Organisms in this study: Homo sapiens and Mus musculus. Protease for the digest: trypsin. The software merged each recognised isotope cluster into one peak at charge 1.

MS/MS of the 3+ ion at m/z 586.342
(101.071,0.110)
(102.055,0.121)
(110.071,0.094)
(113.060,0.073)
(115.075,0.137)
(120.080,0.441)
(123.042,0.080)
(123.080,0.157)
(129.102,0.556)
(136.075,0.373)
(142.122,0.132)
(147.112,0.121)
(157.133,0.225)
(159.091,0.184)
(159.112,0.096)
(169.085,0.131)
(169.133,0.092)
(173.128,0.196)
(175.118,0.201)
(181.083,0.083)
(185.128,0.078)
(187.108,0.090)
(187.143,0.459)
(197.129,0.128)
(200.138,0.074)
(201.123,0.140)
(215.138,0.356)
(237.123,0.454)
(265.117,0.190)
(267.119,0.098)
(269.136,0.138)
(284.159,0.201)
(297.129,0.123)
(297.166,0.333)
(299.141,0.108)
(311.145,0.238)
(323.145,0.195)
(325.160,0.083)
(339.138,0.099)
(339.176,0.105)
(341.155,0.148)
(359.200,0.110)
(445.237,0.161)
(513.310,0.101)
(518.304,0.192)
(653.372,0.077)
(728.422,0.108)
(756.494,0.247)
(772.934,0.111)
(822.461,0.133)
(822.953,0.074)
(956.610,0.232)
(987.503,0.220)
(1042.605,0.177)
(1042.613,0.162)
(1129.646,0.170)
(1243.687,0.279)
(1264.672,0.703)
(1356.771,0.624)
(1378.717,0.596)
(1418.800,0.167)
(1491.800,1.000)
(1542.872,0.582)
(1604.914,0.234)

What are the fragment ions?
175.118 = y1 +R, 518.304 = y4 +PVF, 1042.613 = y8, 1129.646 = y9 +S, 1243.687 = y10 +N, 1356.771 = y11 +L, 728.422 = y12 2+ +V, 1542.872 = y13 +S, 822.461 = y14 2+ +T, 215.138 = b2 +LT, 197.129 = b2-H2O, 284.159 = b3-H2O, 1418.800 = b13-NH3, 187.143 = a2, 120.080 = immonium F, 159.091 = immonium W

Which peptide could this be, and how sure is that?
LTSVLNSPLWKPVFR [99%]

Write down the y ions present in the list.
y1, y4, y8, y9, y10, y11, y12, y13 and y14.

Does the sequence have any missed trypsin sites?
No missed sites.